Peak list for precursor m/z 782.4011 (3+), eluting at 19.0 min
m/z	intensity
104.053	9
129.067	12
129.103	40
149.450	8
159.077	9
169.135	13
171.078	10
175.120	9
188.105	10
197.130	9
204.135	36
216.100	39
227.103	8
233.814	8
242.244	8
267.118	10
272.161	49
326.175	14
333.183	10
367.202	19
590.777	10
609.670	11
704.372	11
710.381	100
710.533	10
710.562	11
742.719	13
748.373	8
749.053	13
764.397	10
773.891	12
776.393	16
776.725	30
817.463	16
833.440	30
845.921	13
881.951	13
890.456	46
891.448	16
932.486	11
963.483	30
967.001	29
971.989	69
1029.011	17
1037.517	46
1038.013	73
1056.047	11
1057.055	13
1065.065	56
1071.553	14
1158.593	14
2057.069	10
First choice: TGIMYNTGEGGLHKDLYKYGK
Estimated probability: 90%
Runners-up: -
Elemental formula: C105H161N27O32S; Monoisotopic mass: 2344.1522 Da; Error: +12.5 ppm; Explained intensity: 48%; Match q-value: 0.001; Protein's organism: Acididesulfobacillus acetoxydans; Measured neutral mass: 2344.181 Da; Order not shown by the fragments: T1-G2, T7-K18, G20-K21
Peak annotations:
  104.053 imm M
  129.103 y1-H2O
  159.077 b2
  204.135 y2
  272.161 b3
  367.202 y3
  776.393 precursor-H2O+++
  776.725 precursor-NH3+++
  833.440 y15++
  881.951 y16-NH3++
  890.456 y16++
  963.483 y17-NH3++
  971.989 y17++
  1029.011 y18-NH3++
  1037.517 y18++
  1038.013 y18++ iso1

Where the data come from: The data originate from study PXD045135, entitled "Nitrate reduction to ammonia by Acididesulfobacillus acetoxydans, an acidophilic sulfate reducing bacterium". The biological material was derived from Acididesulfobacillus acetoxydans. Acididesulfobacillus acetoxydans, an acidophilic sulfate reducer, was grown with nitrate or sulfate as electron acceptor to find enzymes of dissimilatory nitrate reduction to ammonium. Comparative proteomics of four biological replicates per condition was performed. Sample conditions: strain: DSM 29876; material: cells; medium: anoxic basal medium with glycerol and yeast extract; time: mid-exponential phase; treatment: nitrate as electron acceptor (20 mM nitrate). Proteins were proteolysed with trypsin. Tandem mass spectra were obtained on Orbitrap Exploris 480 by means of HCD fragmentation.